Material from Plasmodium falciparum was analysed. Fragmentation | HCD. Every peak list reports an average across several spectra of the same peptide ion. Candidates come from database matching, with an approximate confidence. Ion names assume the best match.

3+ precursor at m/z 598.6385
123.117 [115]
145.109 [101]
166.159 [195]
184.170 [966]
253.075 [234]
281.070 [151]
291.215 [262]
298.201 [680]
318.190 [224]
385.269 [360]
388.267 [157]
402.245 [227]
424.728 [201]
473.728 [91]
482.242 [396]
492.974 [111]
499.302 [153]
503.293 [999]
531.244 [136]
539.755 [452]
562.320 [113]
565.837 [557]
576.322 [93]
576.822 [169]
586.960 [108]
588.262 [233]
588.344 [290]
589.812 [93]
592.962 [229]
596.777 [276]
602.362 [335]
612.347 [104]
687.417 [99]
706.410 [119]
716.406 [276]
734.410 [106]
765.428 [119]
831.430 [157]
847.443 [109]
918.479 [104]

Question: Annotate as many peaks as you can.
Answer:
402.25,y3
503.29,y4
602.36,y5
716.41,y6
831.43,y7
473.73,y8 2+
562.32,b3
734.41,b5
424.73,b6 2+
482.24,b7 2+
539.76,b8 2+
596.78,b9 2+
531.24,b8-NH3 2+
588.26,b9-NH3 2+
706.41,a5
592.96,p-NH3 3+
145.11,tag ion

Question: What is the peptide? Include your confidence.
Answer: (+144.10)-RFNTANDDNVTQVR (prob. 99%)

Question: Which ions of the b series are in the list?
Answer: b3, b5, b6, b7, b8 and b9.